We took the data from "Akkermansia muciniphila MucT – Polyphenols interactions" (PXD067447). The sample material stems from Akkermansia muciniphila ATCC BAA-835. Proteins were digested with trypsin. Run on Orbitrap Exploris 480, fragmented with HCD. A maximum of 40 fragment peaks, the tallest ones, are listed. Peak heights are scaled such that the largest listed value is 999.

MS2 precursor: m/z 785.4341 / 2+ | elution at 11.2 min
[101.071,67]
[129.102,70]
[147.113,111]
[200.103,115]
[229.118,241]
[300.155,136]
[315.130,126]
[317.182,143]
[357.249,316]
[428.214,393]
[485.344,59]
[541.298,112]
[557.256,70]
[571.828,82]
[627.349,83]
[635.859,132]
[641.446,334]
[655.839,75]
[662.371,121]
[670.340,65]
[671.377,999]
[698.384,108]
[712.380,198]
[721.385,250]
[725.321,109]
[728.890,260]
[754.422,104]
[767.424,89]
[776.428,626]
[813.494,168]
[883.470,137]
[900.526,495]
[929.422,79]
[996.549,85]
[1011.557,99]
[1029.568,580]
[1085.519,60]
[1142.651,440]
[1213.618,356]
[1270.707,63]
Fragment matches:
  147.113 y1 +K
  357.249 y3 +PI
  485.344 y4 +K
  641.446 y5 +R
  813.494 y7 +GD
  900.526 y8 +S
  1029.568 y9 +E
  1142.651 y10 +L
  571.828 y10 2+
  1270.707 y11 +Q
  635.859 y11 2+
  671.377 y12 2+ +A
  728.890 y13 2+ +D
  229.118 b2 +ID
  300.155 b3 +A
  428.214 b4 +Q
  541.298 b5 +L
  670.340 b6 +E
  929.422 b9 +SGD
  1085.519 b10 +R
  1213.618 b11 +K
  655.839 b12 2+ +P
  712.380 b13 2+ +I
  129.102 y1-H2O
  1011.557 y9-H2O
  627.349 y11-NH3 2+
  662.371 y12-H2O 2+
  776.428 precursor-H2O 2+
  200.103 internal AQ
  315.130 internal DAQ
  101.071 immonium Q
Rank 1: IDAQLESGDRKPIK
Posterior probability: 99%
Lower-ranked matches: n/a
Modified residues: none; Theoretical neutral mass: 1568.8522 Da; Mass error: +0.9 ppm; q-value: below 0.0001; Source protein: Small ribosomal subunit protein uS19 (rpsS, B2UMT6); Residues: 19-32; Species: Akkermansia muciniphila; Stretches of unproven order: G8-D9